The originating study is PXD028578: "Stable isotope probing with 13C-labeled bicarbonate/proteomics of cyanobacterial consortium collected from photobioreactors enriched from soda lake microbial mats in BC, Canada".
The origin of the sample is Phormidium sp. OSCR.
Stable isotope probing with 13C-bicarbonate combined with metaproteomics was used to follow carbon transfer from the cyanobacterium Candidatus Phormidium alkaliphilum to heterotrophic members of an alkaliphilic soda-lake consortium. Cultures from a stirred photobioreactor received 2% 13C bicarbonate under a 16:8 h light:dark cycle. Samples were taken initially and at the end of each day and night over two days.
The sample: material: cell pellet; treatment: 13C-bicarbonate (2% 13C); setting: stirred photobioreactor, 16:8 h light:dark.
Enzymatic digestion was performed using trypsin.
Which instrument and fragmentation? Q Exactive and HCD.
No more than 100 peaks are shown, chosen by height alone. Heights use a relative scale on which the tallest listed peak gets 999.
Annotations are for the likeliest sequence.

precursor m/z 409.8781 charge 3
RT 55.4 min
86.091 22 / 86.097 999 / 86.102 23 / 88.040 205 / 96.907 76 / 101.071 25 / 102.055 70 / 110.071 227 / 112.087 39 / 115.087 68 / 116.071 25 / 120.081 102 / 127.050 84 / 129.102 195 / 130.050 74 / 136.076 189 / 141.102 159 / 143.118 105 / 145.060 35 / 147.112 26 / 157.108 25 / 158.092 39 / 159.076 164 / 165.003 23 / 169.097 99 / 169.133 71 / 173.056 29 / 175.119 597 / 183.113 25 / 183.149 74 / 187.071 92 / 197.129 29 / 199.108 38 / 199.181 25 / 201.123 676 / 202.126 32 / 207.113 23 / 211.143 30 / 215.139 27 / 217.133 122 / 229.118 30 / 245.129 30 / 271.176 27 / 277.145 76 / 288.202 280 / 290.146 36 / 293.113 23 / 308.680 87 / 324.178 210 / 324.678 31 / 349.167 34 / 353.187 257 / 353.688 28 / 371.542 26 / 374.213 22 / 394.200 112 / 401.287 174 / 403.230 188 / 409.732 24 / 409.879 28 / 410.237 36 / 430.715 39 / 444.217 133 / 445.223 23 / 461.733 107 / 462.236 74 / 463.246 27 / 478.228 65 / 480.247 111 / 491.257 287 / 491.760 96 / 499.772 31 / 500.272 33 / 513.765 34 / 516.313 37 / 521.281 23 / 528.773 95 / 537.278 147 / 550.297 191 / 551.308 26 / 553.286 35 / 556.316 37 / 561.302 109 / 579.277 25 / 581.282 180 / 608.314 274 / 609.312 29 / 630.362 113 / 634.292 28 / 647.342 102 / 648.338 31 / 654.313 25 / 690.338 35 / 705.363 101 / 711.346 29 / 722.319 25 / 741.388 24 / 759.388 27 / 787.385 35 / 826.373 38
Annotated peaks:
mz,ion
175.119,y1
290.146,y2
403.230,y3
550.297,y4
647.342,y5
324.178,y5++
521.281,y8++
187.071,b2
444.217,b4
581.282,b5
157.108,y1-H2O
158.092,y1-NH3
88.040,a1
159.076,a2
553.286,a5
409.879,precursor+++
86.097,immonium L/I
110.071,immonium H
112.087,immonium R-NH3
120.081,immonium F
324.678,y5++ isotope
445.223,b4 isotope
Shortlist:
1. DATRHPFLDR	99%
Modified residues: none | Chemical formula: C53H82N18O16 | Monoisotopic mass: 1226.6156 Da | Error: -2.6 ppm | Measured neutral mass: 1226.612 Da | Order not fixed by the main ion series: D1-A2, T3-R4